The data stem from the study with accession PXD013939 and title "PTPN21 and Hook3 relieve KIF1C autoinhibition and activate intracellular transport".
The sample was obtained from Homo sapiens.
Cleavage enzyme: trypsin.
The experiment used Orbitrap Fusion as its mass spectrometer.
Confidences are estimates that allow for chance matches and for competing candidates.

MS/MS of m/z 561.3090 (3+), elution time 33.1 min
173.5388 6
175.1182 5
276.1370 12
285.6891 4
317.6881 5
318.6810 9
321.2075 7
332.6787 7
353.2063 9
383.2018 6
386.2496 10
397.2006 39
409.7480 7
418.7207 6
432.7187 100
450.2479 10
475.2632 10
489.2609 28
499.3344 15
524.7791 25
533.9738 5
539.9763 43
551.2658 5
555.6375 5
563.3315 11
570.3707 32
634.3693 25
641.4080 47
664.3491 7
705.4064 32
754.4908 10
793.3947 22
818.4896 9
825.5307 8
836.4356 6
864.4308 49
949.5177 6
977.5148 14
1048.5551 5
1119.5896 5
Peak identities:
175.1182 → y1
450.2479 → y3
563.3315 → y4
634.3693 → y5
317.6881 → y5++
705.4064 → y6
353.2063 → y6++
818.4896 → y7
409.7480 → y7++
551.2658 → b5
276.1370 → b5++
664.3491 → b6
332.6787 → b6++
793.3947 → b7
397.2006 → b7++
864.4308 → b8
432.7187 → b8++
977.5148 → b9
489.2609 → b9++
1048.5551 → b10
524.7791 → b10++
1119.5896 → b11
386.2496 → y3-CH4SO
499.3344 → y4-CH4SO
570.3707 → y5-CH4SO
285.6891 → y5-CH4SO++
641.4080 → y6-CH4SO
321.2075 → y6-CH4SO++
754.4908 → y7-CH4SO
825.5307 → y8-CH4SO
836.4356 → a8
949.5177 → a9
539.9763 → p-CH4SO+++
555.6375 → p-NH3+++
Candidates:
- HGRAEIEALAALKM[Oxidation]R (prob. 99%)
Monoisotopic mass: 1680.9094 Da | Share of listed intensity explained: 94% | Cleavages seen: 9 of 14 | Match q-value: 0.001 | From protein: Kinesin-like protein KIF1C (KIF1C, O43896) | Taxon: Homo sapiens | Measured neutral mass: 1680.905 Da | Order not fixed by the main ion series: H1-E5, K13-M14